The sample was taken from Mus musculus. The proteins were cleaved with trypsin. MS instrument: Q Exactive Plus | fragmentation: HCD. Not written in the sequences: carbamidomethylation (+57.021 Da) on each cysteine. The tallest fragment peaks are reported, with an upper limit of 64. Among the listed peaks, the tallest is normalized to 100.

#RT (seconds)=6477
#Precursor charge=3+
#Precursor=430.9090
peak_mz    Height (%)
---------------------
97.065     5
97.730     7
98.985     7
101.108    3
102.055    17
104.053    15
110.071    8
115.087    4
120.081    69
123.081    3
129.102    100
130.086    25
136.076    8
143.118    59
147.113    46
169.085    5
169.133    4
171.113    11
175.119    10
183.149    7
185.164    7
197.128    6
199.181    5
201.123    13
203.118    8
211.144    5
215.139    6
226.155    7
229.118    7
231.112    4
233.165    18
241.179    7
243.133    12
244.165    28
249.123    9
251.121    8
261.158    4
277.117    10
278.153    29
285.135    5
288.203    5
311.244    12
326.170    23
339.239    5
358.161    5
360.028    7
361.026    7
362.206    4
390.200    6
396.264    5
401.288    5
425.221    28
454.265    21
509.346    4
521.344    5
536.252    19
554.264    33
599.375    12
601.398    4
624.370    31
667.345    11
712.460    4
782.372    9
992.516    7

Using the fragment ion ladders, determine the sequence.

The precursor has m/z 430.9090 and charge 3+, which gives a neutral mass of 1289.705 Da.

Reading the y ions from the C-terminus, with water plus a proton (19.018) as the start:
y1 147.113: +128.095 = K
y2 278.153: +131.040 = M
y3 425.221: +147.068 = F
y4 554.264: +129.043 = E
y5 667.345: +113.081 = L/I
y6 782.372: +115.027 = D
y8 992.516: +210.144 = a gap consistent with L/I + P
Subtracting the last y ion from MH+: 298.20 = residues not identified by this step

b ladder as read from the N-terminus, with a proton (1.007) as the base:
b2 171.113: +170.106 = a gap consistent with A + V, or G + L/I
b4 396.264: +225.151 = a gap consistent with K + P
b5 509.346: +113.082 = L/I
b6 624.370: +115.024 = D

Joining the ladders at b 171.113 and y 992.516: 128.09 = K
Joining the ladders at b 396.264 and y 992.516: 97.06 = P

Sequence with mass gaps: [170.106 Da]KPLDLEFMK. Read L as L or I.

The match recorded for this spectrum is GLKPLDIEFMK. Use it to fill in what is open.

GL accounts for the 170.106 gap (calc. 170.106).
The whole peptide comes to 1289.705 Da, against 1289.705 measured.

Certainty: 99%
Matched peaks: y1-H2O at 129.102; immonium F at 120.081; a2 at 143.118; y1 at 147.113; y4 at 554.264; b6 at 624.370; y2 at 278.153; y3 at 425.221; y1-NH3 at 130.086; int PLD at 326.170; int KPLD at 454.265; y4-H2O at 536.252; immonium E at 102.055; immonium M at 104.053; int LD-CO at 201.123; int IE at 243.133; y5 at 667.345; b2 at 171.113; int EF at 277.117; y6 at 782.372; int EF-CO at 249.123; int PL-CO at 183.149; y8 at 992.516; int KP at 226.155; int LD at 229.118; int IEF at 390.200; int IE-CO at 215.139; int LKP at 339.239; int PL at 211.144; b4 at 396.264; int DIE at 358.161; b5 at 509.346; immonium K at 101.108